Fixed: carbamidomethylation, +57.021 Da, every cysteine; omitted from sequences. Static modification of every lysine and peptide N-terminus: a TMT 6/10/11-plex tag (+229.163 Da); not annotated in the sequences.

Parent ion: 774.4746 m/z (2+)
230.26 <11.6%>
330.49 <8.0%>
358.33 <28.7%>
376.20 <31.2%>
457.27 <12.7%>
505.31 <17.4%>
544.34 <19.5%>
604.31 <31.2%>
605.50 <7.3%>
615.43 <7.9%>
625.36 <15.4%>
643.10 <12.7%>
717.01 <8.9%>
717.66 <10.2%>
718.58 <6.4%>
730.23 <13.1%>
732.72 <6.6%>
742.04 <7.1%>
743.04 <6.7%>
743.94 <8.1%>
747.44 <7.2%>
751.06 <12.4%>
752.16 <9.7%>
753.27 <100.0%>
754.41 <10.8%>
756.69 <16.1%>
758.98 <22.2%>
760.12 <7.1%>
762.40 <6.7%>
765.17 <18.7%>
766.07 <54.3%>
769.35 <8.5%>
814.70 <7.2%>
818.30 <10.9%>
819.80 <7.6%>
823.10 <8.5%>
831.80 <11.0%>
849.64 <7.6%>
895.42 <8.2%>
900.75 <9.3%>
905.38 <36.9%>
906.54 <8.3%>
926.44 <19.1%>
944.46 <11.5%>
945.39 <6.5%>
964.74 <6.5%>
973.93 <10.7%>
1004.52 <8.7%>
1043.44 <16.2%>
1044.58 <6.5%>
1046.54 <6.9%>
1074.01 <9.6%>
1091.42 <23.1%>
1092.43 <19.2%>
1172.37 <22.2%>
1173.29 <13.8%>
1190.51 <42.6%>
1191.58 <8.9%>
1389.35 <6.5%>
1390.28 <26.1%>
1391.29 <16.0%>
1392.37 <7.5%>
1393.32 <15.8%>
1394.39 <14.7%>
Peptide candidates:
* QVSVSTIVEK - 99%
Calculated mass: 1546.9336 Da
Mass error: +0.7 ppm
Matched intensity: 45%
Bonds covered: 8 of 9
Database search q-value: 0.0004
Source protein: Nesprin-1 (Syne1, Q6ZWR6)
Position in protein: 4184-4193
Organism: Mus musculus
Fragment matches:
1190.51,y9
905.38,y6
604.31,y3
376.20,y1
1091.42,y8
1172.37,b9
544.34,b3
1092.43,y8 isotope
926.44,b7-H2O
765.17,p-H2O 2+
505.31,y2
1043.44,b8
625.36,b4-H2O
1173.29,b9 isotope
730.23,b5
643.10,b4
457.27,b2
944.46,b7
818.30,y5
1191.58,y9 isotope
1004.52,y7
906.54,y6 isotope
615.43,a4
605.50,y3 isotope
945.39,b7 isotope
1044.58,b8 isotope

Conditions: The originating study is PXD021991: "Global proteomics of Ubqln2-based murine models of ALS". Species in the dataset: Homo sapiens and Mus musculus. Experimental condition: material: hippocampus; tmt channels: Ubqln2 knockout and wild type littermates mixed; method: TMT10-plex SPS-MS3, Orbitrap Fusion; fraction: 9. The proteins were cleaved with trypsin. Peptides were fragmented with CID. Expect fragment mass errors of up to 0.5 m/z.